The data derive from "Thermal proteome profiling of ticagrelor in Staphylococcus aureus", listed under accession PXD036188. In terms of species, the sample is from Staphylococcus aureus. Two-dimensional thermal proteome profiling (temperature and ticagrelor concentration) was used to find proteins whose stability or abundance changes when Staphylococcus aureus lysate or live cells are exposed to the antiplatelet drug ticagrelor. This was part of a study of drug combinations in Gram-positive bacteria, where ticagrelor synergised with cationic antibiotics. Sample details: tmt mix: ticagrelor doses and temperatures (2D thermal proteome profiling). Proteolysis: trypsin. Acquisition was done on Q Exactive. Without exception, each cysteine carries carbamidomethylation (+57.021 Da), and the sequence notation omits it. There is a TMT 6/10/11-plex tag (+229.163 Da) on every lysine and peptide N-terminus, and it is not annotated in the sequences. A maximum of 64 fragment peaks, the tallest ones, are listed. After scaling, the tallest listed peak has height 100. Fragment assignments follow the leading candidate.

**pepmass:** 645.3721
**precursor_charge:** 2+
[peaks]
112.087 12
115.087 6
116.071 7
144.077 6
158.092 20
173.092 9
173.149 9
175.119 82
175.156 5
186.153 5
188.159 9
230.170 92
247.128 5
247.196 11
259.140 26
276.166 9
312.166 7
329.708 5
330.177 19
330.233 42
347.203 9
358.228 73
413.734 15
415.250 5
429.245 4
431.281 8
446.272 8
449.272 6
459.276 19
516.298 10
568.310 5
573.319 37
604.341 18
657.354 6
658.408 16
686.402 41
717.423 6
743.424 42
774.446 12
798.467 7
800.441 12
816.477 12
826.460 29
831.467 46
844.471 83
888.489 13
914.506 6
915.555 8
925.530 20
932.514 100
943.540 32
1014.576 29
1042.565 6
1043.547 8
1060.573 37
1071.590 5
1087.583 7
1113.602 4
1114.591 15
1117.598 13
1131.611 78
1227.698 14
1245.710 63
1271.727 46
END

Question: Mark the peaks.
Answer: y1 175.119 | y2 276.166 | y3 347.203 | y4 446.272 | y6 604.341 | y7 717.423 | y8 774.446 | y9 831.467 | y10 932.514 | b1 358.228 | b2 459.276 | b3 516.298 | b4 573.319 | b5 686.402 | b6 743.424 | b7 844.471 | b8 943.540 | b9 1014.576 | y1-NH3 158.092 | y2-NH3 259.140 | y3-NH3 330.177 | y4-NH3 429.245 | y10-H2O 914.506 | b7-H2O 826.460 | b8-H2O 925.530 | a1 330.233 | a2 431.281 | a5 658.408 | a7 816.477 | AT internal 173.092 | immonium R-NH3 112.087 | cleaved tag 230.170

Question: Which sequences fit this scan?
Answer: QTGGIGTVATR
Est. probability: 99%

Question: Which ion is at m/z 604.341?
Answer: That peak, m/z 604.341, is y6: the last 6 residues (GTVATR), charge 1+.

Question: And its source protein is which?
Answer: DNA topoisomerase 3 (topB, Q99S17), residues 495 to 505.

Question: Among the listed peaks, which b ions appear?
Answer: b1, b2, b3, b4, b5, b6, b7, b8 and b9.